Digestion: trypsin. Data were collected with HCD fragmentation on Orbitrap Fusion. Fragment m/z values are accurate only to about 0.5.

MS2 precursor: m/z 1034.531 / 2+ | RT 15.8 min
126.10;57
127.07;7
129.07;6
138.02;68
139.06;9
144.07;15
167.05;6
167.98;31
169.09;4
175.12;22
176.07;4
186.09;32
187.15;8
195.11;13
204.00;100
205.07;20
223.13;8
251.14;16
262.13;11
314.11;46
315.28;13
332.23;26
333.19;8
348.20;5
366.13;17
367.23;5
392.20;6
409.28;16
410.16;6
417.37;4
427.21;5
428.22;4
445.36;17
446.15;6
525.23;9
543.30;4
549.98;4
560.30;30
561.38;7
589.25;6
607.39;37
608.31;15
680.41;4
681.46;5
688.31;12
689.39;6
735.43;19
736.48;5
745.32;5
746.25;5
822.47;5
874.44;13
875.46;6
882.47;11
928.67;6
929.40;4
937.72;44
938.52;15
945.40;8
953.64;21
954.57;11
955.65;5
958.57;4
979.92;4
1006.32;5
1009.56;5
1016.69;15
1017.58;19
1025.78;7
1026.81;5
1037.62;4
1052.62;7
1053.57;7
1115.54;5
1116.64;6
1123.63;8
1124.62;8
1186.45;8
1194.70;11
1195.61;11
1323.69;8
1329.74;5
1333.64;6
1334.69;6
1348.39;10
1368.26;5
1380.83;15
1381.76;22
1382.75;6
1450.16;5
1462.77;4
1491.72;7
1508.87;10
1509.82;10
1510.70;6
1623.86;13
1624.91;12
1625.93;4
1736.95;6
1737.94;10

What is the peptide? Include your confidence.
GHHLDQGEAAVAFKPTPHR
Match confidence: secure, 99%

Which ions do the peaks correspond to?
175.12 y_1, 195.11 b_2, 314.11 b_3-H2O, 332.23 b_3, 392.20 y_3-NH3, 409.28 y_3, 410.16 y_3 isotope, 417.37 a_4, 427.21 b_4-H2O, 445.36 b_4, 543.30 b_5-NH3, 560.30 b_5, 561.38 b_5 isotope, 607.39 y_5, 608.31 y_5 isotope, 688.31 b_6, 689.39 b_6 isotope, 735.43 y_6, 736.48 y_6 isotope, 745.32 b_7, 874.44 b_8, 875.46 b_8 isotope, 882.47 y_7, 937.72 y_17++, 945.40 b_9, 953.64 y_8, 954.57 y_8 isotope, 1006.32 y_18++, 1025.78 p-H2O++, 1052.62 y_9, 1115.54 b_11, 1123.63 y_10, 1194.70 y_11, 1323.69 y_12, 1333.64 b_13, 1334.69 b_13 isotope, 1380.83 y_13, 1508.87 y_14, 1509.82 y_14 isotope, 1623.86 y_15, 1624.91 y_15 isotope, 1736.95 y_16